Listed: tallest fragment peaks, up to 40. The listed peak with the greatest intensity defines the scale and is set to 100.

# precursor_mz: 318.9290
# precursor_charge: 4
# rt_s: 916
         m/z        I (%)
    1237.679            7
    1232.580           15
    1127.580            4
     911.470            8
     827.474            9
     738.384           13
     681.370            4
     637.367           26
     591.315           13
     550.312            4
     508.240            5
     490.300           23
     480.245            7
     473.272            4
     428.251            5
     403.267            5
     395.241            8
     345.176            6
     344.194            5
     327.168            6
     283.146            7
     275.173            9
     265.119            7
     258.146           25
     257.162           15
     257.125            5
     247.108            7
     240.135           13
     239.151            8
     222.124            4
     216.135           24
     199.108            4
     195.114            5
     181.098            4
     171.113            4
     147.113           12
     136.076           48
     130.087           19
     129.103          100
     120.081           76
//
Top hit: KSKEYFSKQK
Estimated confidence: 0.99
Cleavages seen: 7 of 9 | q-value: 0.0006 | From protein: Peroxiredoxin-1 (PRDX1, Q06830) | Observed mass: 1271.687 Da | Residues whose order the peaks leave open: K1-S2, K3-E4
Fragment annotation: 120.08 imm F, 129.10 y(1)-H2O, 130.09 y(1)-NH3, 136.08 imm Y, 147.11 y(1), 199.11 b(2)-NH3, 216.14 b(2), 257.16 y(2)-H2O, 258.15 y(2)-NH3, 275.17 y(2), 327.17 internal-SKE-H2O, 344.19 internal-SKQ, 345.18 internal-SKE, 403.27 y(3), 473.27 b(4), 490.30 y(4), 508.24 internal-SKEY, 637.37 y(5), 911.47 y(7)-H2O, 1127.58 y(9)-NH3

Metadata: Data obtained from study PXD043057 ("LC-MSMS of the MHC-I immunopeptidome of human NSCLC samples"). The sample analysed here came from Homo sapiens. The sample: material: lung tumor tissue; clinical group: non-small cell lung carcinoma; extract: MHC class I immunoprecipitation (W6/32), eluted peptides. The spectra come from peptides that were not subjected to protease digestion. The data come from orbitrap.